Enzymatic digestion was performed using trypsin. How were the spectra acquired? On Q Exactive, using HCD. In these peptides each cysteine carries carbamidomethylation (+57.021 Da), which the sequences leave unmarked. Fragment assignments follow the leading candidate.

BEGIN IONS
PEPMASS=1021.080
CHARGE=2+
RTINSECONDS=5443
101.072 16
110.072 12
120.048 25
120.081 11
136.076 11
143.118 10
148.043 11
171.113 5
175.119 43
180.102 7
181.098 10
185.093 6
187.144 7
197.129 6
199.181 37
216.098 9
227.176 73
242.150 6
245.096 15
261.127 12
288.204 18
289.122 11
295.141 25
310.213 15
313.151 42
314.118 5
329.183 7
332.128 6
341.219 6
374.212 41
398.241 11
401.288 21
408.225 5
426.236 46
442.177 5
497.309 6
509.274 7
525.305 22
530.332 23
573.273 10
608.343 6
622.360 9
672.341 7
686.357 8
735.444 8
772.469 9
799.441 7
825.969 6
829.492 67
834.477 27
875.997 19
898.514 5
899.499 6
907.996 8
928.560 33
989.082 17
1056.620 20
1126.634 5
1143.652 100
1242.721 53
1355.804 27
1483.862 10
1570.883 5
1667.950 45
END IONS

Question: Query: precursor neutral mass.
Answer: With 1.00728 as the proton mass, (m/z − 1.00728) × 2 = 2040.145 Da.

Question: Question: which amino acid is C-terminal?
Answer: Arginine, written R.

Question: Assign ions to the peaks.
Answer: {"101.072": "Imm-Q", "175.119": "y1", "185.093": "int(PS)", "199.181": "a2", "216.098": "int(SQ)", "227.176": "b2", "242.150": "int(QL)", "245.096": "int(M(ox)P)", "261.127": "int(LM(ox))", "288.204": "y2", "295.141": "int(PSQ-H2O)", "310.213": "b3-CH4SO", "313.151": "int(PSQ)", "314.118": "int(M(ox)PS-H2O)", "329.183": "int(SQL)", "332.128": "int(M(ox)PS)", "341.219": "int(QLV)", "374.212": "b3", "401.288": "y3", "426.236": "int(PSQL)", "525.305": "int(PSQLV)", "530.332": "y4", "622.360": "b6-CH4SO", "686.357": "b6", "735.444": "b7-CH4SO", "772.469": "y5", "799.441": "b7", "825.969": "y14-NH3(2+)", "829.492": "y6", "834.477": "y14(2+)", "875.997": "y15-CH4SO(2+)", "898.514": "b8", "907.996": "y15(2+)", "928.560": "y7", "989.082": "parent-CH4SO(2+)", "1056.620": "y8", "1126.634": "y9-NH3", "1143.652": "y9", "1242.721": "y10", "1355.804": "y11", "1483.862": "y12", "1570.883": "y13", "1667.950": "y14"}

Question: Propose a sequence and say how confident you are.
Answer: LLM(ox)PSQLVSQVGK(gg)ELLR
Chance of being right: 99%

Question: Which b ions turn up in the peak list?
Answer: b2, b3, b6, b7 and b8.

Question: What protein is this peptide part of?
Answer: DNA damage-inducible transcript 4 protein (DDIT4, Q9NX09), residues 117 to 133.

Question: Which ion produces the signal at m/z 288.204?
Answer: It is y2 at m/z 288.204: the last 2 residues (LR), charge 1+.